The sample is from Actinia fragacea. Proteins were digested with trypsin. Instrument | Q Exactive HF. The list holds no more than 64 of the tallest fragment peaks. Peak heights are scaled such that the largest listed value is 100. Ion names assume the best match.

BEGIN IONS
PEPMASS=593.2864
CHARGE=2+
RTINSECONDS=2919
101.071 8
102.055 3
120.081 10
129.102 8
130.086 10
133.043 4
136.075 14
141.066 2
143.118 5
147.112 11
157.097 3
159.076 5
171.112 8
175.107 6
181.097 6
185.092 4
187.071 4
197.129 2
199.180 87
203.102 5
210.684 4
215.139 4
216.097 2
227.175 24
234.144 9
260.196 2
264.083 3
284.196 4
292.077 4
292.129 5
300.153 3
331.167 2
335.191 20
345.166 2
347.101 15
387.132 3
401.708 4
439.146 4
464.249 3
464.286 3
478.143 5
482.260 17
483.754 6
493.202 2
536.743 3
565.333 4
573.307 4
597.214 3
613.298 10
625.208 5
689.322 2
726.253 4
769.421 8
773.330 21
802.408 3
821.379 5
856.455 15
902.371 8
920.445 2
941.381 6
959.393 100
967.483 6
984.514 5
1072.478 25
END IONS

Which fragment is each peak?
ion	m/z
y8	959.393
a2	199.180
y9	1072.478
b2	227.175
y6	773.330
y3	335.191
y4	482.260
GEC[+57.0215] internal	347.101
y1	147.112
y5	613.298
imm. F	120.081
y1-17	130.086
y2	234.144
y1-18	129.102
LG internal	171.112
y7	902.371
y8-18	941.381
GE-28 internal	159.076
GEC[+57.0215]M internal	478.143
LG-28 internal	143.118
GE internal	187.071
C[+57.0215]MF internal	439.146
b3	284.196
C[+57.0215]M internal	292.077
imm. C(cam)	133.043
y9(2+)	536.743
LGE internal	300.153
imm. E	102.055
y4-18	464.249
C[+57.0215]M-28 internal	264.083

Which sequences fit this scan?
ILGEC[+57.0215]MFTSK (prob. 99%)